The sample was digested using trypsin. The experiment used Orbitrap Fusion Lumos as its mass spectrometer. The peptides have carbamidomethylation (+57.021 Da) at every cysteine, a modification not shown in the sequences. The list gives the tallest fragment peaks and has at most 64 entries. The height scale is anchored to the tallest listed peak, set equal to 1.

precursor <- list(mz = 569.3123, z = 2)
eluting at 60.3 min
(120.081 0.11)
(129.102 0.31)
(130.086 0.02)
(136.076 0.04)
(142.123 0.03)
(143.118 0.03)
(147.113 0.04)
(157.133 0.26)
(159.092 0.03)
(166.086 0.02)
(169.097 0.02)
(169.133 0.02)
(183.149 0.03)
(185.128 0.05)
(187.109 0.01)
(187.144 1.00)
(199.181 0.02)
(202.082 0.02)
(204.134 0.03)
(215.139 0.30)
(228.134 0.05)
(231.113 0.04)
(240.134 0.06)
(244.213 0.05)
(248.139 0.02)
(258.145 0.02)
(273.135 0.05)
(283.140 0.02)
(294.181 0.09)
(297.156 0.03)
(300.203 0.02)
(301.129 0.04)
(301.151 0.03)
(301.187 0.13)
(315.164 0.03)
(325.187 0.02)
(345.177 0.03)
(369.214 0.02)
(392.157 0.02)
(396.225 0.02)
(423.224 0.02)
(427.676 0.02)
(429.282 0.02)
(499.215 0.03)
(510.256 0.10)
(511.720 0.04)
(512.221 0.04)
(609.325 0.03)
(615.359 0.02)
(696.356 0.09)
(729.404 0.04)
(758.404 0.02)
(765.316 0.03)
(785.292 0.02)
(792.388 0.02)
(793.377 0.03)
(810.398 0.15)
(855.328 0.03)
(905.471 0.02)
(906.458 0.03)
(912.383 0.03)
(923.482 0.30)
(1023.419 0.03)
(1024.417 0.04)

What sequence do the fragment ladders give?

Neutral mass 1136.610 Da (precursor m/z 569.3123, 2+).

y fragments, read from the C-terminus, starting with one water and one proton (19.018):
y1 166.086: +147.068 = F
y2 294.181: +128.095 = K
y3 423.224: +129.043 = E
y4 510.256: +87.032 = S
y5 609.325: +99.069 = V
y6 696.356: +87.031 = S
y7 810.398: +114.042 = N
y8 923.482: +113.084 = L/I
The last y ion falls 214.14 short of MH+, which corresponds to tentatively L/I + T, order unknown

Reading, N- to C-terminus: <214.14>LNSVSEKF (unresolved stretches are given as masses). L stands for leucine or isoleucine, which have the same mass.

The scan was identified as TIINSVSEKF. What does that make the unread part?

- TI: calculated 214.132, observed 214.14
Its calculated mass is 1136.608 Da, and the precursor gives 1136.610.

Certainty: very strong
Fragment assignments: imm(F) (120.08); y1 (166.09); SV-H2O internal (169.10); SV internal (187.11); a2 (187.14); NS internal (202.08); b2 (215.14); IN internal (228.13); EK-H2O internal (240.13); EK internal (258.15); NSV-H2O internal (283.14); y2 (294.18); INS-H2O internal (297.16); NSV internal (301.15); INS internal (315.16); SEK internal (345.18); y3 (423.22); y4 (510.26); y5 (609.33); y6 (696.36); y7-H2O (792.39); y7-NH3 (793.38); y7 (810.40); y8-H2O (905.47); y8-NH3 (906.46); y8 (923.48)